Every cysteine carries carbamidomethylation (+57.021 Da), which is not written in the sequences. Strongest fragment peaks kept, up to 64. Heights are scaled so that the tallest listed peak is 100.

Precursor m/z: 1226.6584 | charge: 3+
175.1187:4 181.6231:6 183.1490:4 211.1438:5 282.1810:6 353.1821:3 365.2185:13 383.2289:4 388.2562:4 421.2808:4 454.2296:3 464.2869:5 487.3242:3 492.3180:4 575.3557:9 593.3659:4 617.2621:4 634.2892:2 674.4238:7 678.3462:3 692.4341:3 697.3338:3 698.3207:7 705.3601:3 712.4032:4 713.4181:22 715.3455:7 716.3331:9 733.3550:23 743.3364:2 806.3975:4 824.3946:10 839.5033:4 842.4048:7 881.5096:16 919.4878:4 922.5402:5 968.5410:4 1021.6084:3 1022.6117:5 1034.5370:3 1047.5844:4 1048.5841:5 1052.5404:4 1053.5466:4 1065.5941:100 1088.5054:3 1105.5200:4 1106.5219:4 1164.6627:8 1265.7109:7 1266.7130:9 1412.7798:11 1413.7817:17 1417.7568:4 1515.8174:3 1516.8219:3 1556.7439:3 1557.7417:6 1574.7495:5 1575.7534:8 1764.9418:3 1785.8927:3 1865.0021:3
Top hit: TSSLMNVPSTSPWSVPLPLATVFTVPSPAPEVQLK
Match confidence: good
Mods: none; Formula: C169H269N39O50S; Calculated mass: 3676.9426 Da; Share of listed intensity explained: 68%; Cleavages seen: 13 of 34; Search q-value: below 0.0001; Precursor neutral mass: 3676.953 Da; Order not fixed by the main ion series: T1-N6, P8-S11, P12-V15, P16-V22, P28-A29, P30-E31, Q33-K35
Matched peaks:
mz,ion
183.1490,internal PL-CO
211.1438,internal PL
282.1810,internal PLA
353.1821,internal PSPA
383.2289,internal PLAT
388.2562,y3
421.2808,internal PLPL
454.2296,internal PEVQ
487.3242,y4
492.3180,internal PLPLA
593.3659,internal PLPLAT
617.2621,b6-NH3
634.2892,b6
705.3601,a7
713.4181,y6
715.3455,b7-H2O
716.3331,b7-NH3
733.3550,b7
881.5096,y8
968.5410,y9
1047.5844,y10-H2O
1048.5841,y10-H2O isotope
1065.5941,y10
1105.5200,b11
1106.5219,b11 isotope
1164.6627,y11
1265.7109,y12
1266.7130,y12 isotope
1412.7798,y13
1413.7817,y13 isotope
1556.7439,b15-H2O
1574.7495,b15
1575.7534,b15 isotope

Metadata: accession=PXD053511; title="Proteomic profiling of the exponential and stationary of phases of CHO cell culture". Organism of origin: Cricetulus griseus. Conditions of this sample: strain: CHO-K1GS (non-antibody producing); material: cell pellet; medium: CD FortiCHO with 4 mM L-glutamine; treatment: cycloheximide before harvest; dose: 100 µg/ml for 5 min; time: 96 h (exponential phase). The peptides come from proteins digested with trypsin. The instrument was Orbitrap Eclipse, and the fragmentation method was HCD.